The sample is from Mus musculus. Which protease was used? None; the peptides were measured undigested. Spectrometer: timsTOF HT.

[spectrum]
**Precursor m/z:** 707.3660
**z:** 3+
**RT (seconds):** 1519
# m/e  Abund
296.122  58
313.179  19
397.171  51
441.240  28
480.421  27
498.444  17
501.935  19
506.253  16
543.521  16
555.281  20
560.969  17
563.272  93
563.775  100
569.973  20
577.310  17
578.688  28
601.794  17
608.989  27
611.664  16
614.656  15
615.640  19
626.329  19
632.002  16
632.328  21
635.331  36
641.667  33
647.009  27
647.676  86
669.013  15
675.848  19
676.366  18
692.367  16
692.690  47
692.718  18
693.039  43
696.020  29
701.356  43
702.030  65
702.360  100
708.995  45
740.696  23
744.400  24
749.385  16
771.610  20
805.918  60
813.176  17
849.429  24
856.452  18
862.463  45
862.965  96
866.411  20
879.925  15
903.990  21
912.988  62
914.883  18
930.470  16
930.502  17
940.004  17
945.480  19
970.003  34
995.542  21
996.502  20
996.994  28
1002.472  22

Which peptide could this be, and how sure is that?
- KNKMEIHEDPKFLITNY: high

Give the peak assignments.
296.122 -> y2, 397.171 -> y3, 441.240 -> b7^2+, 563.272 -> b9^2+, 563.775 -> b9^2+ 13C, 675.848 -> b11^2+, 701.356 -> parent-H2O^3+, 744.400 -> b6, 749.385 -> b12^2+, 805.918 -> b13^2+, 862.463 -> b14^2+, 866.411 -> y14-H2O^2+, 903.990 -> b15-H2O^2+, 912.988 -> b15^2+, 930.470 -> y15-H2O^2+, 970.003 -> b16^2+, 995.542 -> y8, 996.502 -> y16^2+